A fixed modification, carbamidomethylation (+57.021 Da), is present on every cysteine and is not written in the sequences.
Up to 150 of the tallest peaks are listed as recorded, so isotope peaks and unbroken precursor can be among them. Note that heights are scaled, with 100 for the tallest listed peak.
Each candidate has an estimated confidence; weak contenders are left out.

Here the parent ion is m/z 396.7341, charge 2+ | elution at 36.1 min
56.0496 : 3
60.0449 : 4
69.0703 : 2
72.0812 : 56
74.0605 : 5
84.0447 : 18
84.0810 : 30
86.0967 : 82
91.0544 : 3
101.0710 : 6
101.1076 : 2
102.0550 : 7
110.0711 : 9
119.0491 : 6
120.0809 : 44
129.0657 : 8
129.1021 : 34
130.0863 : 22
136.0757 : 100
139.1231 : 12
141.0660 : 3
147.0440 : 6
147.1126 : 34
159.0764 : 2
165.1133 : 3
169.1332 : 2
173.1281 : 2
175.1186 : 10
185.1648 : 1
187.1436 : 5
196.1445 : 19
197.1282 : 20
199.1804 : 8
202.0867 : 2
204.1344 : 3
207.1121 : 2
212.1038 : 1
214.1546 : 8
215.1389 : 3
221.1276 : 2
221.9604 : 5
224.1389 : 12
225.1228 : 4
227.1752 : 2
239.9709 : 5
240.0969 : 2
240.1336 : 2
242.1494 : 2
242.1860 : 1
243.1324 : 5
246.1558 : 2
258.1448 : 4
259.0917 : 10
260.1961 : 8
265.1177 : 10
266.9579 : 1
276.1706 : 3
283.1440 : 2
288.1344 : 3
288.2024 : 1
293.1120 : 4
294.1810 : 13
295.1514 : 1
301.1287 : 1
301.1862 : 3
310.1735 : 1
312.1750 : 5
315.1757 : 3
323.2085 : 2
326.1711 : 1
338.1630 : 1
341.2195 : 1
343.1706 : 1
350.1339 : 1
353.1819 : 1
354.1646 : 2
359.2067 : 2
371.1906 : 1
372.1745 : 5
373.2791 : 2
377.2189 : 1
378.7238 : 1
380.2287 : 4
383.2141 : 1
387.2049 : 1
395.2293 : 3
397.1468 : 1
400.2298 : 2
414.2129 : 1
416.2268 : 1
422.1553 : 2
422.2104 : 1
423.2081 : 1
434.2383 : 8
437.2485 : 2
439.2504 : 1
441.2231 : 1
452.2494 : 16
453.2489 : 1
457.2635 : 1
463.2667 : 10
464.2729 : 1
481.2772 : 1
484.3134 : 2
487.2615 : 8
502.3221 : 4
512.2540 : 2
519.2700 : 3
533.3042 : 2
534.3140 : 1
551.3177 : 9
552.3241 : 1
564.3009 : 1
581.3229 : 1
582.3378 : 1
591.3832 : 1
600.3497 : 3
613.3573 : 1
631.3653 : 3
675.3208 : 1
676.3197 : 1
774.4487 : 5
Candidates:
1. QLVGTFK (very high)
Mods: none
Theoretical neutral mass: 791.4541 Da
Precursor error: -0.6 ppm
Matched intensity: 52%
Cleavages seen: 4 of 6
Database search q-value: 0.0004
Protein match: Sm protein B (G4VKW3)
Residues: 26-32
Organism: Schistosoma mansoni
Peak annotations: 147.11 y1 | 294.18 y2 | 452.25 y4 | 551.32 y5 | 242.15 b2 | 341.22 b3 | 129.10 y1-H2O | 130.09 y1-NH3 | 276.17 y2-H2O | 377.22 y3-H2O | 434.24 y4-H2O | 533.30 y5-H2O | 224.14 b2-H2O | 225.12 b2-NH3 | 323.21 b3-H2O | 380.23 b4-H2O | 481.28 b5-H2O | 101.07 a1 | 214.15 a2 | 141.07 int(GT-H2O) | 159.08 int(GT) | 240.13 int(VGT-H2O) | 258.14 int(VGT) | 72.08 imm V | 74.06 imm T | 84.04 imm Q-NH3 | 84.08 imm K-NH3 | 86.10 imm L/I | 101.11 imm K | 120.08 imm F | 453.25 y4 iso1 | 552.32 y5 iso1

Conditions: Source organism: Schistosoma mansoni. The sample: material: male posterior third (back end); time: adult, 45 days after mouse infection; sex: male. The digestion used trypsin.